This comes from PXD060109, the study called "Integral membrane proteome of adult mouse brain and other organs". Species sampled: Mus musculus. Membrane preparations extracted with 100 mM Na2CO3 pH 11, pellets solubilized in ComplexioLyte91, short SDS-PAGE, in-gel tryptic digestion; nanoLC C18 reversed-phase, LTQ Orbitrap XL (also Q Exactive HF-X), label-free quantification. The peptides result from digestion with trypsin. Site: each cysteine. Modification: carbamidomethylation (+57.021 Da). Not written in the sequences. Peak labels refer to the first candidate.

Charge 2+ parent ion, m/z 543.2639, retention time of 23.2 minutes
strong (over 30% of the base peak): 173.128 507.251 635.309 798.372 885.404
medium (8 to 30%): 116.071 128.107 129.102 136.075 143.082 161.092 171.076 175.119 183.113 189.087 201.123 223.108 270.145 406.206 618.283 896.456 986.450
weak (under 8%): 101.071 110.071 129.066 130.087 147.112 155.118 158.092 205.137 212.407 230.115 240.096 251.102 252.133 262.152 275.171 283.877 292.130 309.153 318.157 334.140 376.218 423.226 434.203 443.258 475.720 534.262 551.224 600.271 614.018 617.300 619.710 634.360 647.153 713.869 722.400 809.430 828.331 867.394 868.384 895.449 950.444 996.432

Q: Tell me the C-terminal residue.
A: The residue is arginine (R).

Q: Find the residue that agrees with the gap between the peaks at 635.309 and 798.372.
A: The residue matching the gap of 163.063 is tyrosine (Y), residue mass 163.063.

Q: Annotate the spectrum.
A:
| m/z | ion |
|---|---|
| 101.071 | Imm-Q |
| 136.075 | Imm-Y |
| 158.092 | y1-NH3 |
| 161.092 | int. TS-CO |
| 171.076 | int. TS-H2O |
| 173.128 | a2 |
| 175.119 | y1 |
| 183.113 | b2-H2O |
| 189.087 | int. TS |
| 201.123 | b2 |
| 223.108 | int. SY-CO |
| 230.115 | int. QT |
| 251.102 | int. SY |
| 262.152 | y2 |
| 270.145 | b3-H2O |
| 292.130 | int. YQ |
| 309.153 | y6-H2O++ |
| 318.157 | y6++ |
| 406.206 | y4 |
| 434.203 | y8-H2O++ |
| 507.251 | y5 |
| 534.262 | precursor-H2O++ |
| 617.300 | y6-H2O |
| 618.283 | y6-NH3 |
| 635.309 | y6 |
| 798.372 | y7 |
| 867.394 | y8-H2O |
| 868.384 | y8-NH3 |
| 885.404 | y8 |
| 986.450 | y9 |

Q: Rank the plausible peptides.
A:
#1 VTSYQTGSSR, very high, 99%

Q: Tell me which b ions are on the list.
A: b2.

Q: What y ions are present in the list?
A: y1, y2, y4, y5, y6, y7, y8 and y9.

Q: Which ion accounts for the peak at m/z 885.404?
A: The peak at m/z 885.404 belongs to y8, i.e. the last 8 residues (SYQTGSSR), charge 1+.